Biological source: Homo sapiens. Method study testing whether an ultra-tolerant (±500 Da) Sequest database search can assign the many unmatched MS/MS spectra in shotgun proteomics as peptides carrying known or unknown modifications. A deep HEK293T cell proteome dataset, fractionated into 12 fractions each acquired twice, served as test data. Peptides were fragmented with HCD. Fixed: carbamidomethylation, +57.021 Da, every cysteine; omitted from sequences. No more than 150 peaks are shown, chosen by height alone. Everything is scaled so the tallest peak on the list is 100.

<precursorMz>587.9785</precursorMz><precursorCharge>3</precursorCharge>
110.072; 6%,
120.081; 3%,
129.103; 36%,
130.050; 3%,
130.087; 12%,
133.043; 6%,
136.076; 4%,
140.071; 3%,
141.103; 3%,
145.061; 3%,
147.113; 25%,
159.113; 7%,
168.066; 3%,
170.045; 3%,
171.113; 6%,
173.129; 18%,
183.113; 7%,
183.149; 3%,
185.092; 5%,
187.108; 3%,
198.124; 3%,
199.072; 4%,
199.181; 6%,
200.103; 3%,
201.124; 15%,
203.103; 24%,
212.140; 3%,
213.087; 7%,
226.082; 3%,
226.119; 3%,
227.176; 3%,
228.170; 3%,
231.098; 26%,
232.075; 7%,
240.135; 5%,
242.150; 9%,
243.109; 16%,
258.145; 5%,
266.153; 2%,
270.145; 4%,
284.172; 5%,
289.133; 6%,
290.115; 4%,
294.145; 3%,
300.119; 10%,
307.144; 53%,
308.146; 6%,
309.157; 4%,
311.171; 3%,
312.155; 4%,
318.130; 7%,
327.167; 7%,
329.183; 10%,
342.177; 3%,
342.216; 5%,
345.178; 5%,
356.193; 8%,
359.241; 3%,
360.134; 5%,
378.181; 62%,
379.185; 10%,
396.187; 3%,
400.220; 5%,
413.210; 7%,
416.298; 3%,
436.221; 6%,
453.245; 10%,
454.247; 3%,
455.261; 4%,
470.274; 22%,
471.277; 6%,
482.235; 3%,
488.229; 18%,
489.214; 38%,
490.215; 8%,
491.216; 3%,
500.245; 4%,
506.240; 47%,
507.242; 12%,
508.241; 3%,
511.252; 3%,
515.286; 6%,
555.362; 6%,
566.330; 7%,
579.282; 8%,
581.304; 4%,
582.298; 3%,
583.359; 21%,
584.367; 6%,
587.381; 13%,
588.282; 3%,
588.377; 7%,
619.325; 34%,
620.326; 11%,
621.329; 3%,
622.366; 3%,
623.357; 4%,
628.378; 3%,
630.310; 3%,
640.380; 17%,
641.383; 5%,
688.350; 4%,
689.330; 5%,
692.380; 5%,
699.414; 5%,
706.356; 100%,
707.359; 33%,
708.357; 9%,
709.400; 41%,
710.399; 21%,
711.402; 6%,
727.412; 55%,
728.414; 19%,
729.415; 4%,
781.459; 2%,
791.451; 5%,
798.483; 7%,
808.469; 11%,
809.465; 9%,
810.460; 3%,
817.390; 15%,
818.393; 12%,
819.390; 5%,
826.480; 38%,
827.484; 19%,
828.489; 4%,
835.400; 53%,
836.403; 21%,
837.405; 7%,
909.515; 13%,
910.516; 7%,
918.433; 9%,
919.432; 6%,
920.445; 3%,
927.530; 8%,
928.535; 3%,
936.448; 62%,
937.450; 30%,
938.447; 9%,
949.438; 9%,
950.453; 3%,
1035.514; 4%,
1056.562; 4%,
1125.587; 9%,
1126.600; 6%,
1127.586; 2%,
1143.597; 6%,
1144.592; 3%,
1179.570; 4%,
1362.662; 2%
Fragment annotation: y1-H2O 129.103, y1-NH3 130.087, imm C(cam) 133.043, internal GS 145.061, y1 147.113, internal SV-CO 159.113, internal IG 171.113, internal VT-CO 173.129, internal VT-H2O 183.113, internal SV 187.108, internal QA 200.103, internal VT 201.124, internal TE-CO 203.103, internal TE-H2O 213.087, b2 228.170, internal TE 231.098, internal AC 232.075, internal IGS-H2O 240.135, internal QI 242.150, internal NQ 243.109, internal IGS 258.145, y2-H2O 289.133, y2-NH3 290.115, internal TES-H2O 300.119, y2 307.144, y2 iso1 308.146, internal SIQ-H2O 311.171, internal TES 318.130, internal SIQ 329.183, internal VNQ 342.177, b3 342.216, internal GSVT 345.178, internal NQI 356.193, internal QAC 360.134, y3 378.181, y3 iso1 379.185, internal SIQA 400.220, b4-NH3 453.245, b4-NH3 iso1 454.247, b9-H2O 2+ 455.261, b4 470.274, b4 iso1 471.277, y4-H2O 488.229, y4-NH3 489.214, y4-NH3 iso1 490.215, y4-NH3 iso2 491.216, y4 506.240, y4 iso1 507.242, y4 iso2 508.241, a5 555.362, b5-NH3 566.330, precursor-NH3 3+ 582.298, b5 583.359, b5 iso1 584.367, y5 619.325, y5 iso1 620.326, y5 iso2 621.329, b6-H2O 622.366, b6-NH3 623.357, b6 640.380, b6 iso1 641.383, y6-H2O 688.350, y6-NH3 689.330, a7 699.414, y6 706.356, y6 iso1 707.359, y6 iso2 708.357, b7-H2O 709.400, b7-H2O iso1 710.399, b7-H2O iso2 711.402, b7 727.412, b7 iso1 728.414, b7 iso2 729.415, a8 798.483, b8-H2O 808.469, b8-H2O iso1 809.465, y7-H2O 817.390, y7-H2O iso1 818.393, y7-H2O iso2 819.390, b8 826.480, b8 iso1 827.484, b8 iso2 828.489, y7 835.400, y7 iso1 836.403, y7 iso2 837.405, b9-H2O 909.515, b9-H2O iso1 910.516, y8-H2O 918.433, y8-H2O iso1 919.432, b9 927.530, b9 iso1 928.535, y8 936.448, y8 iso1 937.450, y8 iso2 938.447, y9 1035.514, b10 1056.562, b11-H2O 1125.587, b11-H2O iso1 1126.600, b11 1143.597, b11 iso1 1144.592, y11 1179.570
Interpretation: KVNQIGSVTESIQACK - 50% / KVNQIGSVTESLQACK - 50%
The I/L forms fit the peaks equally well.
Precursor neutral mass: 1760.914 Da